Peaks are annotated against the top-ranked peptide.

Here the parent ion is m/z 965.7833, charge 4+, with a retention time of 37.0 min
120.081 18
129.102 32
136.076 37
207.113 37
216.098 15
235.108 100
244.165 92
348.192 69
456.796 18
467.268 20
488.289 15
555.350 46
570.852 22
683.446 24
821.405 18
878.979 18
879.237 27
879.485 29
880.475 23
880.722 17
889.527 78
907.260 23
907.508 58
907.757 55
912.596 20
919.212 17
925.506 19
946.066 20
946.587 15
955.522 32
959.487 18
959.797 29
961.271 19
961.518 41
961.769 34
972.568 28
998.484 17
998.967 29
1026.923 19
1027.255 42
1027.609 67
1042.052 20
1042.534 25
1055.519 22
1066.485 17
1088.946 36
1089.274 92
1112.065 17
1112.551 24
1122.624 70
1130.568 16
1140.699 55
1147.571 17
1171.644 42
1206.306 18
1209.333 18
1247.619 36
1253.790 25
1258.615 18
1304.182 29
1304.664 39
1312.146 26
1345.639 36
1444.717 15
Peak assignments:
y2+ +PK: 244.165
y5+ +PTL: 555.350
y6+ +K: 683.446
y8+ +TK: 912.596
y8++: 456.796
y9+ +D: 1027.609
y10+ +I: 1140.699
y10++: 570.852
y11+ +I: 1253.790
y17++: 889.527
y18++ +L: 946.066
y27+++: 972.568
y28+++ +Y: 1026.923
y30+++ +GE: 1088.946
y31+++ +T: 1122.624
y32+++ +F: 1171.644
y32++++: 878.979
y33+++ +L: 1209.333
y33++++: 907.260
b2+ +YA: 235.108
b3+ +L: 348.192
b13++: 821.405
b18++: 1042.052
b23++: 1247.619
b24++ +L: 1304.182
b33+++: 1206.306
y1-H2O+: 129.102
a2+: 207.113
precursor-H2O++++: 961.271
precursor-NH3++++: 961.518
int(GTG): 216.098
immonium F: 120.081
immonium Y: 136.076
y32++++ M+1: 879.237
y32++++ M+2: 879.485
y33++++ M+1: 907.508
y33++++ M+2: 907.757
precursor-NH3++++ M+1: 961.769
y28+++ M+1: 1027.255
y30+++ M+1: 1089.274
Sequences that fit: {"YALFTGEYPWRKEGTGILPGDAALIIDTKKPTLPK": "secure"}
Monoisotopic mass: 3859.0924 Da
Precursor error: +3.0 ppm
Matched intensity: 75%
Bond coverage: 17 of 34
Protein's organism: Akkermansia muciniphila

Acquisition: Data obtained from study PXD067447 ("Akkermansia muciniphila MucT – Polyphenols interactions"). Source species: Akkermansia muciniphila ATCC BAA-835. Sample conditions: strain: MucT (ATCC BAA-835); material: cells; medium: basal medium; treatment: vehicle control; time: 21 h. Protease used: trypsin. Acquisition: HCD on Orbitrap Exploris 480.